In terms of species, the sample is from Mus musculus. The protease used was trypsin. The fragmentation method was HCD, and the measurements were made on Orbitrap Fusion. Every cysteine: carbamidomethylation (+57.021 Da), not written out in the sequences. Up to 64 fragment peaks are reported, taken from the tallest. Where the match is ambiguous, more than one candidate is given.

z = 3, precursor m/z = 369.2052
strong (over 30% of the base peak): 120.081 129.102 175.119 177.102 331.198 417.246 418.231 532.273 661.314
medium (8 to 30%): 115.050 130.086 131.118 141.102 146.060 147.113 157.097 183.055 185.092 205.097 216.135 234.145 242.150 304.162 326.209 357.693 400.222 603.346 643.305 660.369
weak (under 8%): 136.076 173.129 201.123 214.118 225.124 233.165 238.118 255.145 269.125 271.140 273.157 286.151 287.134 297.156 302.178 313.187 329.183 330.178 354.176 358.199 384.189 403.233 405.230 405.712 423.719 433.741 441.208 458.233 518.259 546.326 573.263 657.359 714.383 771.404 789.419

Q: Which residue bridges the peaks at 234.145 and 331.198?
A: The two peaks differ by 97.053; this matches proline (P), residue mass 97.053.

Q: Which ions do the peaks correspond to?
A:
imm F	120.081
y1-H2O	129.102
y1-NH3	130.086
y1	147.113
y3-H2O^2	157.097
a2	177.102
SP internal	185.092
b2	205.097
y2-H2O	216.135
y2	234.145
LQ internal	242.150
y3-H2O	313.187
K(gg)S internal	330.178
y3	331.198
y4-H2O	400.222
y4	418.231
QK(gg)S internal	458.233
y5	660.369
y6-NH3	771.404

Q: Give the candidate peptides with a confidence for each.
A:
1. GFLQK(gg)SPSK, 0.99

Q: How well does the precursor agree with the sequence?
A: The theoretical value, m/z 369.2049, yields a relative error of +0.9 ppm.